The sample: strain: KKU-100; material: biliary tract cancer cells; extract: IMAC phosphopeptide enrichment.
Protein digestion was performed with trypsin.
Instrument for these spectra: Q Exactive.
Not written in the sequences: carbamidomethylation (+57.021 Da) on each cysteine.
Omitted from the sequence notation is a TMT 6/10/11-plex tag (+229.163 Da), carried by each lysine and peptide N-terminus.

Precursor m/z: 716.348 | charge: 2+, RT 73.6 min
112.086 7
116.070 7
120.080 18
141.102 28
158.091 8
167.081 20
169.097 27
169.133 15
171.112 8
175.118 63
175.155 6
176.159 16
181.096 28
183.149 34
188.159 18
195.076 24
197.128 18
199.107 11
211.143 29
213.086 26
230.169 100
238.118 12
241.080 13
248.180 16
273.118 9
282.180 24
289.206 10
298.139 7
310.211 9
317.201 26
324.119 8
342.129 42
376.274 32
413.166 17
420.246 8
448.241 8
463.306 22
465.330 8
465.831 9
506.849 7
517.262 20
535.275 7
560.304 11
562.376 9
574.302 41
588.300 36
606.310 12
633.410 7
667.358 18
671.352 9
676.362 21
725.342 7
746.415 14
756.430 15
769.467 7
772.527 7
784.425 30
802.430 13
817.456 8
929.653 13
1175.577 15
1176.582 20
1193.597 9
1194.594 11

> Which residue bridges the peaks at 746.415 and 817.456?
Measured gap 71.041 versus residue mass 71.037: a match to alanine (A).

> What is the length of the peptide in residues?
The peptide is 10 residues long.

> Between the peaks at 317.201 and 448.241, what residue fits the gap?
Observed difference: 131.040. Matching residue: methionine (M). Residue mass: 131.040.

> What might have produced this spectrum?
SMS[Phospho]APVIFDR (0.99)

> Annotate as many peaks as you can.
immonium R-NH3 = 112.086, immonium F = 120.080, y1-NH3 = 158.091, y1 = 175.118, tag ion = 230.169, y2-NH3 = 273.118, a1 = 289.206, PVI internal = 310.211, b1 = 317.201, a2 = 420.246, b2 = 448.241, b3-H3PO4 = 517.262, b4-H3PO4 = 588.300, prec-H3PO4^2 = 667.358, y6 = 746.415, b6-H3PO4 = 784.425, y7 = 817.456

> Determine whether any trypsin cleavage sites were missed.
None.

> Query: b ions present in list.
b1 and b2.